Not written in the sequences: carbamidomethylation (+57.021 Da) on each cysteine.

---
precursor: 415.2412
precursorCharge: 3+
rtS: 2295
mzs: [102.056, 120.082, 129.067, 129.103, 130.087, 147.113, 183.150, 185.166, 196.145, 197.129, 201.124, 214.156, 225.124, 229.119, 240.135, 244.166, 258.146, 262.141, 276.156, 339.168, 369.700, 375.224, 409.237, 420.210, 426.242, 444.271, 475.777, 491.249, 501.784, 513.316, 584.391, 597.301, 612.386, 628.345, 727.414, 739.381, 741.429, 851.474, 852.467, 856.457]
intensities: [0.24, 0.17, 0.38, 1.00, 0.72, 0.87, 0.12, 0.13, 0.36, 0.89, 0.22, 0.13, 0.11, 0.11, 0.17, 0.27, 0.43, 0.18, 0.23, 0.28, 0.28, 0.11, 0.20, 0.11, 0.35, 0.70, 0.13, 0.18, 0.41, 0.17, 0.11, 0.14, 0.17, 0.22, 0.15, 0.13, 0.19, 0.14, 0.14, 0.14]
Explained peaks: 147.113 = y1 +K, 276.156 = y2 +E, 375.224 = y3 +V, 444.271 = y8++, 501.784 = y9++ +D, 129.103 = y1-H2O, 130.087 = y1-NH3, 258.146 = y2-H2O, 225.124 = b2-NH3, 339.168 = b3-H2O, 597.301 = b5-NH3, 739.381 = b7-NH3, 369.700 = b7-H2O++, 851.474 = b8-H2O, 852.467 = b8-NH3, 426.242 = b8-H2O++, 475.777 = b9-H2O++, 214.156 = a2, 409.237 = prec-H2O+++, 201.124 = internal-ID-CO, 229.119 = internal-ID, 102.056 = imm(E)
Best candidate: QIDTRAALVEK
Match probability: 99%
Competing matches: nothing close
Chemical formula: C53H94N16O18
Precursor mass error: +6.9 ppm
Share of listed intensity explained: 63%
Backbone bonds with an ion: 5 of 10
Taxon: Homo sapiens
Observed mass: 1242.702 Da

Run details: This sample is of Homo sapiens origin. Sample details: method: Q Exactive, LC-MS/MS. The digest was prepared with trypsin. Fragmentation method: HCD.